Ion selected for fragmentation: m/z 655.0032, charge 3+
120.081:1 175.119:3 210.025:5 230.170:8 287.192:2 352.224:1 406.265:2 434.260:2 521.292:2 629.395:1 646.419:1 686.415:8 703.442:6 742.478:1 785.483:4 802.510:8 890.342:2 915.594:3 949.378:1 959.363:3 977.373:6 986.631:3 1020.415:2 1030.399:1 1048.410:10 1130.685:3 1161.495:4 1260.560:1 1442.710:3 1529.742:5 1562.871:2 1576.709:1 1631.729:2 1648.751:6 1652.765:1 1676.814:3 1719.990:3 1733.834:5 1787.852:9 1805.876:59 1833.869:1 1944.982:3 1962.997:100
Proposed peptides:
1. (ac)-M(ox)DWGTLHTFIGGVNK(tmt) (prob. 0.55)
Annotated peaks:
120.08  imm(F)
230.17  tag ion
352.22  y5 2+
646.42  y4
686.42  y5-NH3
703.44  y5
1260.56  b10
1963.00  prec

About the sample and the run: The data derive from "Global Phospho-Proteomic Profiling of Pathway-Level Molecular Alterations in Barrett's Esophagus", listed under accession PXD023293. In terms of species, the sample is from Homo sapiens. The enzyme used for digestion was trypsin. The mass spectrometer was Q Exactive HF-X. Processing: isotope clusters collapsed and converted to charge 1; other peaks left as measured.